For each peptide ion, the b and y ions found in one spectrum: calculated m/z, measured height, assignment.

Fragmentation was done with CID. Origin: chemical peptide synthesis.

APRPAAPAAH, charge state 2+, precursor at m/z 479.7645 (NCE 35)
156.077 44 "y1"
169.097 1 "b2"
227.114 15 "y2"
269.143 1 "y6²⁺"
298.151 3 "y3"
325.198 36 "b3"
331.193 8 "b7²⁺"
366.711 12 "b8²⁺"
395.204 26 "y4"
402.230 13 "b9²⁺"
422.251 2 "b4"
444.246 4 "y9²⁺"
466.241 19 "y5"
493.288 5 "b5"
537.278 2 "y6"
564.325 20 "b6"
634.331 8 "y7"
661.378 3 "b7"
732.415 23 "b8"
803.452 100 "b9"

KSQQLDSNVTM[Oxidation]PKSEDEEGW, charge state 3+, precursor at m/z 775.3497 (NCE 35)
216.134 1 "b2"
262.119 7 "y2"
293.171 1 "b5²⁺"
344.193 1 "b3"
391.161 2 "y3"
394.201 1 "b7²⁺"
451.222 1 "b8²⁺"
472.251 1 "b4"
490.204 1 "y8²⁺"
520.204 1 "y4"
538.730 7 "y9²⁺"
551.280 4 "b10²⁺"
585.336 3 "b5"
612.248 4 "y10²⁺"
624.798 6 "b11²⁺"
635.231 3 "y5"
662.772 7 "y11²⁺"
673.324 15 "b12²⁺"
700.362 5 "b6"
712.306 5 "y12²⁺"
737.372 4 "b13²⁺"
764.273 5 "y6"
769.327 1 "y13²⁺"
787.394 1 "b7"
812.843 1 "y14²⁺"
845.409 7 "b15²⁺"
851.305 2 "y7"
901.437 3 "b8"
902.923 6 "b16²⁺"
926.899 3 "y16²⁺"
967.444 24 "b17²⁺"
979.400 2 "y8"
990.928 1 "y17²⁺"
1000.506 5 "b9"
1031.965 93 "b18²⁺"
1060.476 100 "b19²⁺"
1076.453 13 "y9"
1098.474 1 "y19²⁺"
1101.553 3 "b10"
1223.489 2 "y10"
1248.589 5 "b11"
1324.536 1 "y11"
1345.642 1 "b12"
1537.647 1 "y13"

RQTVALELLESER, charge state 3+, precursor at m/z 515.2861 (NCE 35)
175.119 10 "y1"
196.100 1 "y3²⁺"
243.145 5 "b4²⁺"
260.622 2 "y4²⁺"
278.664 1 "b5²⁺"
285.167 3 "b2"
304.162 22 "y2"
317.164 12 "y5²⁺"
335.206 7 "b6²⁺"
373.706 21 "y6²⁺"
386.215 3 "b3"
391.194 69 "y3"
399.727 30 "b7²⁺"
438.227 7 "y7²⁺"
456.269 100 "b8²⁺"
485.283 10 "b4"
494.769 7 "y8²⁺"
512.811 1 "b9²⁺"
520.236 13 "y4"
530.288 2 "y9²⁺"
556.320 9 "b5"
577.332 74 "b10²⁺"
579.822 1 "y10²⁺"
620.848 36 "b11²⁺"
630.346 1 "y11²⁺"
633.320 71 "y5"
669.404 11 "b6"
685.370 13 "b12²⁺"
694.375 2 "y12²⁺"
746.404 19 "y6"
798.447 40 "b7"
875.447 4 "y7"
911.531 41 "b8"
988.531 1 "y8"
1024.615 1 "b9"
1059.568 1 "y9"